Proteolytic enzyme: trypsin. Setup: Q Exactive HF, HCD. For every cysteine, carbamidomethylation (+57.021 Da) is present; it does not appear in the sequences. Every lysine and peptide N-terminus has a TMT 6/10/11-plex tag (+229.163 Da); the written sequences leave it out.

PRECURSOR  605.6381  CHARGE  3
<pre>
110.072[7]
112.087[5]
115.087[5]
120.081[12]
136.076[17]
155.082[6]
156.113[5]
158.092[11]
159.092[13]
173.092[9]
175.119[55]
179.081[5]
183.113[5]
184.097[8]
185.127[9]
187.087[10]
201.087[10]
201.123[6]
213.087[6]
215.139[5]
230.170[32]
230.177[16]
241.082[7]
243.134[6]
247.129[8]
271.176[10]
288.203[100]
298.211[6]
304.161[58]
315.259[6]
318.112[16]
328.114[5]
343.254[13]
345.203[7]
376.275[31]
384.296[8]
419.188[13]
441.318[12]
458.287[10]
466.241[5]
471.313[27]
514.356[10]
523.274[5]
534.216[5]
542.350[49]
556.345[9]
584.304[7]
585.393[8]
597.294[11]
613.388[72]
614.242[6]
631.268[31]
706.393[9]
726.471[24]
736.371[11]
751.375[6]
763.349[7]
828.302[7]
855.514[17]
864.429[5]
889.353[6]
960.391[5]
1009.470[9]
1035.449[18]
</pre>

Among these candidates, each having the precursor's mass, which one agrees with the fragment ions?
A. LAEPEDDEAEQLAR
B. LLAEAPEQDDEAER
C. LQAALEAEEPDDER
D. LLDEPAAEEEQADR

C; LQAALEAEEPDDER. Matched fragment ions of the b and y series: 2 for A, 3 for B, 13 for C and 2 for D.

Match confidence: confident, 99%
Annotation:
112.087,imm. R-NH3
158.092,y1-NH3
173.092,internal EA-CO
175.119,y1
185.127,internal AL
201.087,internal EA
213.087,internal PD
215.139,internal LE-CO
230.170,intact tag
243.134,internal LE
304.161,y2
315.259,a1
328.114,internal PDD
343.254,b1
419.188,y3
471.313,b2
514.356,a3
534.216,y4
542.350,b3
585.393,a4
613.388,b4
614.242,y5-NH3
631.268,y5
726.471,b5
855.514,b6
889.353,y7
960.391,y8